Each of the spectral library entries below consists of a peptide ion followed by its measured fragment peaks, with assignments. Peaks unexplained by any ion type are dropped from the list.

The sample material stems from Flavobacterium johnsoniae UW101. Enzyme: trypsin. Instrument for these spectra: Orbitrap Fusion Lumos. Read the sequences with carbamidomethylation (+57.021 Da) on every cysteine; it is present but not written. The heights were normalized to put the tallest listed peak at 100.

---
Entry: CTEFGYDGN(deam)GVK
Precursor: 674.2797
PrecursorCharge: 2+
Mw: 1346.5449
productMz: [120.0805,129.1020,130.0858,133.0428,136.0754,147.1126,231.0977,234.0907,244.0752,262.0859,303.2030,373.1181,391.1285,475.2514,590.2785,753.3418,810.3632,957.4311,1068.4609,1086.4734,1187.5216]
intensity: [11,19,8,27,22,18,11,49,33,39,37,50,30,43,31,18,100,93,18,54,11]
label: ["immonium F","y1-H2O","y1-NH3","a1","immonium Y","y1","TE internal","a2","b2-H2O","b2","y3","b3-H2O","b3","y5","y6","y7","y8","y9","y10-H2O","y10","y11"]
Chance of being right: 98%

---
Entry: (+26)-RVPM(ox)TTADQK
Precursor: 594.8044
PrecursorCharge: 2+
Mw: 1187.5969
productMz: [129.1015,130.0855,147.1121,183.1232,254.1966,257.1599,258.1439,275.1705,282.1919,355.6851,390.1977,562.8050,585.7996,586.2930,728.3726,735.4127,799.4114,850.4389,907.4182,914.4369,978.4962,1042.4932]
intensity: [76,13,28,9,8,34,52,41,11,8,7,85,8,10,10,9,13,85,6,100,18,20]
label: ["y1-H2O","y1-NH3","y1","b1","a2","y2-H2O","y2-NH3","y2","b2","b6-H2O++","y3","precursor-CH4SO++","precursor-H2O++","precursor-NH3++","b6","b7-CH4SO","b7","b8-CH4SO","y8","b8","b9-CH4SO","b9"]
Chance of being right: 85%